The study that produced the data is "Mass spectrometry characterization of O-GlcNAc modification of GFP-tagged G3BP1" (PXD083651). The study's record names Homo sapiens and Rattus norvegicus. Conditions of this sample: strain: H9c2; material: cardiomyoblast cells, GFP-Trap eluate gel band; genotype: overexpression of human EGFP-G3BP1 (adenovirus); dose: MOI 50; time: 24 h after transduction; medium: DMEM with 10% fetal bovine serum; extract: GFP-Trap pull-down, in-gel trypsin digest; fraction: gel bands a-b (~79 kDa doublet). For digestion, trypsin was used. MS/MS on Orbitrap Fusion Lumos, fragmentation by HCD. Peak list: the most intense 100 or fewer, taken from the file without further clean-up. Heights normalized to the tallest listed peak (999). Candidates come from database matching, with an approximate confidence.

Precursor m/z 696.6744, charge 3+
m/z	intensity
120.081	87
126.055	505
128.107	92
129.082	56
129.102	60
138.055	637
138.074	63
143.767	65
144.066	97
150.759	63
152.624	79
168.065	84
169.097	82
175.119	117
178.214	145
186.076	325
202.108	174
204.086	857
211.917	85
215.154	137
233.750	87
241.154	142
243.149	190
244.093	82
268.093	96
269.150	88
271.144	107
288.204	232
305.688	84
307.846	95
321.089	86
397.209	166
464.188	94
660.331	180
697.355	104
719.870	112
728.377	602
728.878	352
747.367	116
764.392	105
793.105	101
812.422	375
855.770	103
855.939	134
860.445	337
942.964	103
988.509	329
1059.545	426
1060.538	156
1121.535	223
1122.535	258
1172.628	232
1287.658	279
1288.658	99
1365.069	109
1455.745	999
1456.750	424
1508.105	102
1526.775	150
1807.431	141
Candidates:
1. SSSPAPADIAQTVQEDLR + O-linked sugar of composition HexNAc1 (+203.079 Da) (site open) (90%)
Observed mass: 2087.001 Da
Identified fragments:
  175.119 y1+
  288.204 y2+
  660.331 y5+
  860.445 y7+
  988.509 y8+
  1059.545 y9+
  1172.628 y10+
  1287.658 y11+
  1455.745 y13+
  728.377 y13++
  1526.775 y14+
  812.422 y15++
  855.939 y16++
  719.870 y13-NH3++
  244.093 b3-H2O+
  138.055 HexNAc fragment
  144.066 HexNAc fragment
  168.065 HexNAc-2H2O
  186.076 HexNAc-H2O
  204.086 HexNAc
  942.964 Y0++
  169.097 internal-PA
  397.209 internal-PADI
  728.878 y13++ 13C
  1288.658 y11+ 13C
  1456.750 y13+ 13C